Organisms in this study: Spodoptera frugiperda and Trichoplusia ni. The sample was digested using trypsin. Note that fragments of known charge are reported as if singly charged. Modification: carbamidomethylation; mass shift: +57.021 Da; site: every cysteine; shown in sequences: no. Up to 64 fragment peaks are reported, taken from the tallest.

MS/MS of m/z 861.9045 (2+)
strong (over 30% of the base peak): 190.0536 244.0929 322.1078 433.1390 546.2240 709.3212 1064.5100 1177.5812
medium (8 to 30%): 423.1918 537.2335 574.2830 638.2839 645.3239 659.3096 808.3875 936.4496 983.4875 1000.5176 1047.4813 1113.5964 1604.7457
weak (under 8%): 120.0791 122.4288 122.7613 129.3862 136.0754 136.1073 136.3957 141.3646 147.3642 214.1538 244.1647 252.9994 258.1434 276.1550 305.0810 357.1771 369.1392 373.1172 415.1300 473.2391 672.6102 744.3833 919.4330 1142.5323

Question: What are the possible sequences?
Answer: [+42.0106]-M[+15.9949]DQLLQQVATNM[+15.9949]EK 99%

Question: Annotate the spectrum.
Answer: b4 at 546.2240 | b1 at 190.0536 | b3 at 433.1390 | y6 at 709.3212 | y10 at 1177.5812 | y9 at 1064.5100 | int(DQ) at 244.0929 | y6-CH4SO at 645.3239 | y9-NH3 at 1047.4813 | y7 at 808.3875 | y5 at 638.2839 | y4 at 537.2335 | y10-CH4SO at 1113.5964 | y8 at 936.4496 | b5 at 659.3096 | y3 at 423.1918 | y5-CH4SO at 574.2830 | y4-CH4SO at 473.2391 | int(DQL) at 357.1771 | b3-CH4SO at 369.1392 | b2 at 305.0810 | y2-H2O at 258.1434 | b3-H2O at 415.1300 | y2 at 276.1550

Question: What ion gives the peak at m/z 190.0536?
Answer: Ion: b1. m/z: 190.0536. Corresponds to the first residue (M), charge 1+.

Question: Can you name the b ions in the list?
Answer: b1, b2, b3, b4 and b5.